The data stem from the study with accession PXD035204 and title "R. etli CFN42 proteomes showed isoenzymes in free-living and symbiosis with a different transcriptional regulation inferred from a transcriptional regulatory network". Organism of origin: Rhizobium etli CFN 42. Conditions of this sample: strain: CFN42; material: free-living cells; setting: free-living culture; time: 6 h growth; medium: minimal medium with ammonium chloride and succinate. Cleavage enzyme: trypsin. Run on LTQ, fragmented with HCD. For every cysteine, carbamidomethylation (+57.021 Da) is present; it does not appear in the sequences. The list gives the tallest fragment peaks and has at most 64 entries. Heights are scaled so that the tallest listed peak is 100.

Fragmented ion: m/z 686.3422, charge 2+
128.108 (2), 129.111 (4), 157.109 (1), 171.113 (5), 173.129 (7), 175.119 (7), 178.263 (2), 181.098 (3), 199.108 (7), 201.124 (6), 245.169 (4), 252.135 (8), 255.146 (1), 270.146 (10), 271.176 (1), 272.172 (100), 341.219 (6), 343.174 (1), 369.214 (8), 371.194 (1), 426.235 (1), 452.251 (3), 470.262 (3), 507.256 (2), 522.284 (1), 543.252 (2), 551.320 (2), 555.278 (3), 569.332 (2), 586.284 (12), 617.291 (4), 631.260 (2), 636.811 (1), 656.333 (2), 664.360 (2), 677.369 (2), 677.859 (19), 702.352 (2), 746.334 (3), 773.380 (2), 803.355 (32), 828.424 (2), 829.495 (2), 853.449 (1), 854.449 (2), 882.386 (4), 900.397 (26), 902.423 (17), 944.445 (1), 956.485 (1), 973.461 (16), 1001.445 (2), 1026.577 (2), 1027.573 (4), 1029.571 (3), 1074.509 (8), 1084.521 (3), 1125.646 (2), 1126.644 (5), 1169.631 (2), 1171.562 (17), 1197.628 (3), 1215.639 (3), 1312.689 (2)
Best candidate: VTPTAVGETEDPR (99%)
Mods: none; Intensity explained: 70%; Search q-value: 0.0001; Protein's organism: Rhizobium etli; Residues whose order the peaks leave open: T9-D11
Ions assigned: 157.109 = y1-18, 171.113 = AV internal, 173.129 = a2, 175.119 = y1, 181.098 = TP-18 internal, 199.108 = TP internal, 201.124 = b2, 252.135 = PTA-18 internal, 255.146 = y2-17, 270.146 = PTA internal, 272.172 = y2, 369.214 = PTAV internal, 371.194 = TPTA internal, 426.235 = PTAVG internal, 452.251 = b5-18, 470.262 = b5, 551.320 = b6-18, 555.278 = PTAVGE internal, 569.332 = b6, 586.284 = y11^2+, 617.291 = y5, 636.811 = y12^2+, 746.334 = y6, 803.355 = y7, 902.423 = y8, 973.461 = y9, 1074.509 = y10, 1171.562 = y11
Further peaks fit a co-eluting peptide: RGEAELTAQGALR [z=2] - 343.174 = b3, 543.252 = b5, 656.333 = b6, 828.424 = b8, 829.495 = y8, 956.485 = b9, 1029.571 = y10, 1197.628 = b12, 1215.639 = y12